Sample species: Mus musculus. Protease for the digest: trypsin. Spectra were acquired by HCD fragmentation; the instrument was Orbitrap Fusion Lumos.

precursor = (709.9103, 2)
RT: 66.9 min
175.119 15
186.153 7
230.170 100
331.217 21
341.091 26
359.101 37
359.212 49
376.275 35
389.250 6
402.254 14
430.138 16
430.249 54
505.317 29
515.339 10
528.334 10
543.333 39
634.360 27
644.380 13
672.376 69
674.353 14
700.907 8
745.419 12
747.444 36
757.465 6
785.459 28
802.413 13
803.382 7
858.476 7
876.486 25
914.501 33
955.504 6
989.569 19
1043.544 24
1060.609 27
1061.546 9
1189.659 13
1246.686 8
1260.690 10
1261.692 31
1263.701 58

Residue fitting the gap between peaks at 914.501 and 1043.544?
A residue mass of 129.043, that of glutamate (E), matches the observed gap of 129.043.

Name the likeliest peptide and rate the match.
1. (+229.16)-EALELEEK(+229.16) (secure)

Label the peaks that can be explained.
230.17 (intact tag) | 331.22 (a1) | 359.21 (b1) | 376.28 (y1) | 402.25 (a2) | 430.25 (b2) | 505.32 (y2) | 515.34 (a3) | 543.33 (b3) | 634.36 (y3) | 644.38 (a4) | 672.38 (b4) | 700.91 (prec-H2O²⁺) | 747.44 (y4) | 757.47 (a5) | 785.46 (b5) | 858.48 (y5-H2O) | 876.49 (y5) | 914.50 (b6) | 989.57 (y6) | 1043.54 (b7) | 1060.61 (y7)